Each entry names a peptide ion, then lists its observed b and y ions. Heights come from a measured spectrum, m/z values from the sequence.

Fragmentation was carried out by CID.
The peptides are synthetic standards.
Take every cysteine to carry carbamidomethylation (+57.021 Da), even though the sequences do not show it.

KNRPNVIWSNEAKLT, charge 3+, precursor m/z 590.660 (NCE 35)
(200.127 10) = b3++
(233.150 40) = y2+
(355.209 50) = b6++
(361.245 30) = y3+
(399.246 20) = b3+
(411.751 320) = b7++
(432.282 70) = y4+
(474.743 70) = y8++
(496.299 50) = b4+
(504.791 110) = b8++
(531.285 60) = y9++
(548.307 80) = b9++
(561.324 30) = y5+
(605.328 40) = b10++
(610.342 20) = b5+
(669.849 120) = b11++
(675.367 60) = y6+
(705.368 450) = b12++
(709.410 50) = b6+
(762.399 200) = y7+
(764.418 20) = y13++
(769.415 1000) = b13++
(821.439 180) = y14++
(822.494 140) = b7+
(825.957 270) = b14++
(948.479 200) = y8+
(1008.574 20) = b8+
(1061.563 20) = y9+

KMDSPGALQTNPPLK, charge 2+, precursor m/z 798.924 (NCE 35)
(260.197 25) = y2+
(357.250 177) = y3+
(375.170 253) = b3+
(399.229 38) = y7++
(400.702 25) = b8++
(454.302 912) = y4+
(455.771 165) = y8++
(462.202 177) = b4+
(491.290 25) = y9++
(515.255 76) = b10++
(559.254 51) = b5+
(568.345 430) = y5+
(572.277 89) = b11++
(611.843 228) = y12++
(616.276 89) = b6+
(669.393 304) = y6+
(687.313 165) = b7+
(725.872 139) = b14++
(734.877 380) = y14++
(910.536 392) = y8+
(928.456 89) = b9+
(981.573 101) = y9+
(1029.503 127) = b10+
(1038.594 152) = y10+
(1135.647 1000) = y11+
(1143.546 772) = b11+
(1222.679 759) = y12+
(1240.599 139) = b12+
(1337.652 329) = b13+
(1450.736 89) = b14+
(1468.746 228) = y14+

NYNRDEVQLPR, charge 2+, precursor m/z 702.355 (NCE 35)
(272.172 260) = y2+
(278.114 80) = b2+
(332.146 10) = b5++
(385.256 210) = y3+
(392.156 20) = b3+
(428.730 20) = y7++
(446.201 20) = b7++
(506.780 60) = y8++
(510.231 50) = b8++
(513.314 250) = y4+
(548.258 160) = b4+
(563.802 60) = y9++
(566.773 470) = b9++
(612.383 1000) = y5+
(615.299 20) = b10++
(645.333 190) = y10++
(663.284 900) = b5+
(741.425 870) = y6+
(792.327 650) = b6+
(856.452 510) = y7+
(891.396 180) = b7+
(1012.553 10) = y8+
(1019.454 410) = b8+
(1132.538 670) = b9+
(1229.591 90) = b10+